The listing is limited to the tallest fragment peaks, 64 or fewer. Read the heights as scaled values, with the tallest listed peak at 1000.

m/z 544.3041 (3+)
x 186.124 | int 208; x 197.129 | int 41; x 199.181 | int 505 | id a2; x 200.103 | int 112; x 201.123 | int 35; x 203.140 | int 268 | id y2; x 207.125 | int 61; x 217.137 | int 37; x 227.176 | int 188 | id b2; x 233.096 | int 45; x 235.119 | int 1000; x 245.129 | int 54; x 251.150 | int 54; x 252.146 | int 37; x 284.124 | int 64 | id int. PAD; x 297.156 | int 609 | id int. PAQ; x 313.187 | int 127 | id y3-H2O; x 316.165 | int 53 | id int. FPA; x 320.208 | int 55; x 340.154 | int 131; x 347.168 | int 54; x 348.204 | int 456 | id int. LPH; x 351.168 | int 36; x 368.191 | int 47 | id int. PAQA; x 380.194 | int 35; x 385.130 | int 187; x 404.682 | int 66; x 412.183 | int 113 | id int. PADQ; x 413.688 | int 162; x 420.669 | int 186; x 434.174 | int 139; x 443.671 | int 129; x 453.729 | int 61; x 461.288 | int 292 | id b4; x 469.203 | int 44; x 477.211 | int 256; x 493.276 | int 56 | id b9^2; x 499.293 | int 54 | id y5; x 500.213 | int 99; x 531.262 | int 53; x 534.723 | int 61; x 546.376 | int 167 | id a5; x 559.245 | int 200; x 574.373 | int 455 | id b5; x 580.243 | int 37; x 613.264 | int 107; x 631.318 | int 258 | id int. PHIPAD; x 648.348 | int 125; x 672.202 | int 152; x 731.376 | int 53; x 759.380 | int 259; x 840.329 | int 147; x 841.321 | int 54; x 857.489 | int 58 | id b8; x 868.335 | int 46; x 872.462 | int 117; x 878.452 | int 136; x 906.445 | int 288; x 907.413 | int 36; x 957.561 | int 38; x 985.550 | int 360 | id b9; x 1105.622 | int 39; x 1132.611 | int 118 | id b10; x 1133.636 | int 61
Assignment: LLPHIPADQFPAQAL
Confidence: very strong
Chemical formula: C77H119N19O20; Precursor error: +1.6 ppm; Bond coverage: 7 of 14; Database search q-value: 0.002; Measured neutral mass: 1629.890 Da; Cleavage: one end was not made by the enzyme

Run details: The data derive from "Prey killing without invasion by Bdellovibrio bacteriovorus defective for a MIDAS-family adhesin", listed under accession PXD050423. The sample: organism: Escherichia coli prey with Bdellovibrio bacteriovorus predator; strain: B. bacteriovorus HD100 Δbd0875 on E. coli S17-1; material: empty bdelloplasts enriched by Percoll gradient; genotype: predator deletion of bd0875 (MIDAS adhesin). Enzymatic digestion was performed using trypsin. Instrument: Q Exactive; fragmentation: HCD.